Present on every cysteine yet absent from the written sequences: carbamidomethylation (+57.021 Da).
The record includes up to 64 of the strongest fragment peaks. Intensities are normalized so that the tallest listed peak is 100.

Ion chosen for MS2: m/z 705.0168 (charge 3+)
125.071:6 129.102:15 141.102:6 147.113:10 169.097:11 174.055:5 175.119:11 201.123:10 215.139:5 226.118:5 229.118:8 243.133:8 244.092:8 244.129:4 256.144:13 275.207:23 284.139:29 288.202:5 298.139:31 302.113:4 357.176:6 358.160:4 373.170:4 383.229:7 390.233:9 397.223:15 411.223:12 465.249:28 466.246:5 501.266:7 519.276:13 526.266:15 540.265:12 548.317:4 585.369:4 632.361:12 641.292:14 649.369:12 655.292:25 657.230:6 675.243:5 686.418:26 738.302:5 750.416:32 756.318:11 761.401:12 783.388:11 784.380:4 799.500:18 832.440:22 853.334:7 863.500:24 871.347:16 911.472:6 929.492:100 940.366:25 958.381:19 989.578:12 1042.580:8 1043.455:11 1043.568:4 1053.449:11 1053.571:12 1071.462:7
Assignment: PWLEDDDSLLPAEIEDKK (confidence 99%)
Monoisotopic mass: 2112.0263 Da | Precursor mass error: +1.1 ppm | Intensity explained: 69% | Bonds covered: 16 of 17 | From protein: Interphotoreceptor matrix proteoglycan 2 (IMPG2, Q9BZV3) | Location: 631-648
Fragment annotation:
125.071 6 unknown
129.102 15 y1-H2O
141.102 6 internal PA-CO
147.113 10 y1
169.097 11 internal PA
174.055 5 unknown
175.119 11 unknown
201.123 10 internal SL
215.139 5 internal LE-CO
226.118 5 unknown
229.118 8 unknown
243.133 8 internal LE
244.092 8 unknown
244.129 4 internal DK
256.144 13 a2
275.207 23 y2
284.139 29 b2
288.202 5 unknown
298.139 31 internal PAE
302.113 4 unknown
357.176 6 unknown
358.160 4 internal LED
373.170 4 internal EDK
383.229 7 unknown
390.233 9 y3
397.223 15 b3
411.223 12 internal LPAE
465.249 28 y8++
466.246 5 unknown
501.266 7 y4-H2O
519.276 13 y4
526.266 15 b4
540.265 12 internal PAEIE
548.317 4 unknown
585.369 4 unknown
632.361 12 y5
641.292 14 b5
649.369 12 unknown
655.292 25 internal PAEIED
657.230 6 unknown
675.243 5 unknown
686.418 26 unknown
738.302 5 b6-H2O
750.416 32 unknown
756.318 11 b6
761.401 12 y6
783.388 11 unknown
784.380 4 unknown
799.500 18 unknown
832.440 22 y7
853.334 7 b7-H2O
863.500 24 unknown
871.347 16 b7
911.472 6 unknown
929.492 100 y8
940.366 25 b8-H2O
958.381 19 b8
989.578 12 unknown
1042.580 8 y9
1043.455 11 unknown
1043.568 4 unknown
1053.449 11 b9-H2O
1053.571 12 unknown
1071.462 7 b9

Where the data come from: Species sampled: Homo sapiens. Sample conditions: clinical group: histologically normal; time: adult; material: retina; extract: basic reversed-phase peptide fractionation; method: basic reversed-phase fractionation, LTQ Orbitrap Elite; fraction: 05. Enzymatic digestion was performed using trypsin. Fragmentation method: HCD.